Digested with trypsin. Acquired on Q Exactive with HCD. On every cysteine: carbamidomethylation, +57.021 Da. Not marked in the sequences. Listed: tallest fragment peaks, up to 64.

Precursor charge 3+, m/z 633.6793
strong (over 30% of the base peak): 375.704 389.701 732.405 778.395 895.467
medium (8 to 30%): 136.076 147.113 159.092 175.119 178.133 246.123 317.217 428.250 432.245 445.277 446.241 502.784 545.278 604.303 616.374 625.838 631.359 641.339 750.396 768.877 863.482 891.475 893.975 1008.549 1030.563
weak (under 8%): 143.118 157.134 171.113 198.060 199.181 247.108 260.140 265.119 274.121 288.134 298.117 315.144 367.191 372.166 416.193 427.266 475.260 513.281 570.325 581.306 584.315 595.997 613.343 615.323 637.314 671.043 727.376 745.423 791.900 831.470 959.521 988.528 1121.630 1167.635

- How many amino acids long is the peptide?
  Residues: 16.

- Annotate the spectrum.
  389.70	b_7²⁺
778.40	b_7
895.47	y_7
732.41	y_6
1008.55	y_8
641.34	b_6
446.24	b_8²⁺
750.40	a_7
136.08	imm. Y
502.78	b_9²⁺
631.36	y_5
317.22	y_3
159.09	imm. W
625.84	b_11-H2O²⁺
428.25	y_4-NH3
445.28	y_4
863.48	a_8
891.48	b_8
147.11	y_1
427.27	y_4-H2O
247.11	YT-H2O internal
584.32	b_10²⁺
513.28	b_5
613.34	a_6
288.13	TW internal
1121.63	y_9
372.17	WQG internal
1167.64	b_10
315.14	WQ internal
260.14	TW-CO internal
265.12	YT internal
416.19	TWQ internal
791.90	b_13²⁺
171.11	b_2
143.12	a_2

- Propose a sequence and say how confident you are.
  LGGREQHIIYTWQGLK
Probability correct: 99%
Apparently also in the isolation window: VAMM(ox)EYMAQVKETAQR [z=3] - y_1 175.12, y_4 475.26, y_5 604.30, y_7 831.47, y_8 959.52, y_9 1030.56